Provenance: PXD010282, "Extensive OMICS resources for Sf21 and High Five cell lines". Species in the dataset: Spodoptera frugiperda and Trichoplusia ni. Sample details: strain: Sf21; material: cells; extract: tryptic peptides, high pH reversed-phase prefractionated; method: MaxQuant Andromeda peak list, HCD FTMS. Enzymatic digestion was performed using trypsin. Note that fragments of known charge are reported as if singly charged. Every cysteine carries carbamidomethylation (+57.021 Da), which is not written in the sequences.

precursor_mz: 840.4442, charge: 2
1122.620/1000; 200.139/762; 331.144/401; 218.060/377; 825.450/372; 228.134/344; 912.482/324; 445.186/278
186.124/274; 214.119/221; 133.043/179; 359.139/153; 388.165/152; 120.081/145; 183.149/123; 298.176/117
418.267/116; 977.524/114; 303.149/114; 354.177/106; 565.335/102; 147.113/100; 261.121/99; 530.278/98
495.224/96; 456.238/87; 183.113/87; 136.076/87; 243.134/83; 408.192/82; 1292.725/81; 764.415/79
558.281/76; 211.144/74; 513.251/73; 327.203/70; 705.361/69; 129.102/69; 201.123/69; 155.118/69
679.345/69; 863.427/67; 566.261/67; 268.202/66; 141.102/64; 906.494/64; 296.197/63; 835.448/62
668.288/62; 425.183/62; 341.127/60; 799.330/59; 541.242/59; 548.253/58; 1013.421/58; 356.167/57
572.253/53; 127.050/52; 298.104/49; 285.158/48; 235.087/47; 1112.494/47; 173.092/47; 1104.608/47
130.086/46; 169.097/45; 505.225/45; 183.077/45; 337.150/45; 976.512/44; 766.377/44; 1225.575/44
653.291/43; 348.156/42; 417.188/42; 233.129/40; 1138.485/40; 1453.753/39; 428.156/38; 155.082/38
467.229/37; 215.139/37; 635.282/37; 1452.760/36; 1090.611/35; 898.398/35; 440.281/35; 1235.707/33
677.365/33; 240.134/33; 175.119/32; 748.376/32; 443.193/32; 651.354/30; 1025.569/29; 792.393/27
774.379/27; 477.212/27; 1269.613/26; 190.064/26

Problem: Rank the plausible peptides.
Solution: NICGLPISPYFSALK - 99%

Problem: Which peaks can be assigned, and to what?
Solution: 147.11 is y1, 418.27 is y4, 565.34 is y5, 825.45 is y7, 912.48 is y8, 1025.57 is y9, 1122.62 is y10, 1235.71 is y11, 1292.73 is y12, 1452.76 is y13, 228.13 is b2, 388.17 is b3, 445.19 is b4, 129.10 is y1-H2O, 130.09 is y1-NH3, 1104.61 is y10-H2O, 428.16 is b4-NH3, 541.24 is b5-NH3, 200.14 is a2, 183.11 is IS-H2O internal, 183.15 is LP-CO internal, 190.06 is CG-CO internal, 201.12 is IS internal, 211.14 is LP internal, 218.06 is CG internal, 233.13 is PY-CO internal, 261.12 is PY internal, 298.18 is PIS internal, 331.14 is ICG internal, 348.16 is SPY internal, 408.19 is PYF internal, 495.22 is SPYF internal, 566.26 is PYFSA internal, 679.35 is PYFSAL internal, 705.36 is PISPYF internal, 120.08 is imm. F, 133.04 is imm. C(cam), 136.08 is imm. Y, 1453.75 is y13 isotope

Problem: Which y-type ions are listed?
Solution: y1, y4, y5, y7, y8, y9, y10, y11, y12 and y13.

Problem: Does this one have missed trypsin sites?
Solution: Zero missed sites.